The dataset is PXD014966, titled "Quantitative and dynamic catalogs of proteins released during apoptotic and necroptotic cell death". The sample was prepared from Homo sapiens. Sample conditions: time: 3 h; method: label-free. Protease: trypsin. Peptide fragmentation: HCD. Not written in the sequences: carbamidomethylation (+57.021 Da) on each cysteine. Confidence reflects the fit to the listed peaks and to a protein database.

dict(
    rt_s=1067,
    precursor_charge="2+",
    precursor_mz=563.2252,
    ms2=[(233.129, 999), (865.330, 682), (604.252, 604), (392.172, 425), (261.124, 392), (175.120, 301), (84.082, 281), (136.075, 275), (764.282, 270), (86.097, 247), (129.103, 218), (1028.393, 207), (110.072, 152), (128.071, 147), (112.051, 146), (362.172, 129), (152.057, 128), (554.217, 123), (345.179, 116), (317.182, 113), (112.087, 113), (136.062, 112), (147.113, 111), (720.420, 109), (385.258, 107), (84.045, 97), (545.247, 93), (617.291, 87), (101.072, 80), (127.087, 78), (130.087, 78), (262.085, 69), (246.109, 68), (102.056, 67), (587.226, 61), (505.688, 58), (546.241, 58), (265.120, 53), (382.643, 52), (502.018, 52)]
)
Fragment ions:
175.120  y1
392.172  y3
604.252  y5
764.282  y6
382.643  y6^2+
865.330  y7
1028.393  y8
261.124  b2
362.172  b3
587.226  y5-NH3
233.129  a2
554.217  precursor-H2O^2+
262.085  int. TC
265.120  int. YT
112.087  immonium R-NH3
136.075  immonium Y
Rank 1: PYTCPDCGR
Chance of being right: 99%
Elemental formula: C45H68N14O16S2 | Mass error: -1.8 ppm | Explained intensity: 63% | Bond coverage: 6 of 8 | Protein match: Zinc finger protein 787 (ZNF787, Q6DD87) | Position in protein: 149-157 | Species: Homo sapiens | Neutral mass: 1124.436 Da | Order not shown by the fragments: P5-D6, C7-G8